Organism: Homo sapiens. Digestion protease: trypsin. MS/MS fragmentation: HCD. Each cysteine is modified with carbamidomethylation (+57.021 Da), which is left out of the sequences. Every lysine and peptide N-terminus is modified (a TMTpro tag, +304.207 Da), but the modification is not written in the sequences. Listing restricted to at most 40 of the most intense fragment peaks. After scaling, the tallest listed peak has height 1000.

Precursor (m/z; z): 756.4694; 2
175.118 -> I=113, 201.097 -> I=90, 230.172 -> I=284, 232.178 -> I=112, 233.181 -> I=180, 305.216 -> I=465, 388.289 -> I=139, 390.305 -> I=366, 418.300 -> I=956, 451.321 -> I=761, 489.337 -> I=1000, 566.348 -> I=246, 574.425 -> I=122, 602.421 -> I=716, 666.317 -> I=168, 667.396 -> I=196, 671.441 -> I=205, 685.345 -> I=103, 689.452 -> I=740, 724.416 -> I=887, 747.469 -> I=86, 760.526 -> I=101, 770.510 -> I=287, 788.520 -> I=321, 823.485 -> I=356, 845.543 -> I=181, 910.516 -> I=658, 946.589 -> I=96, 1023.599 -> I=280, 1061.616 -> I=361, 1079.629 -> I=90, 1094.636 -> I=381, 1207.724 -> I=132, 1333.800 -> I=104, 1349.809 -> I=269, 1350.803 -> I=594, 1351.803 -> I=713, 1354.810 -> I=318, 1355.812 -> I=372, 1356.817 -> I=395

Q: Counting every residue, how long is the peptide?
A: Residue count: 9.

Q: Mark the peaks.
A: 305.216 whole tag; 390.305 a1; 418.300 b1; 451.321 y1; 489.337 b2; 566.348 y2; 574.425 a3; 602.421 b3; 667.396 y3; 671.441 b4-H2O; 689.452 b4; 724.416 y4; 747.469 precursor-H2O++; 760.526 a5; 770.510 b5-H2O; 788.520 b5; 823.485 y5; 845.543 b6; 910.516 y6; 946.589 b7; 1023.599 y7; 1061.616 b8; 1094.636 y8

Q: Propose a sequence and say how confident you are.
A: LALSVGTDK
Probability correct: 0.99
Other contenders: none close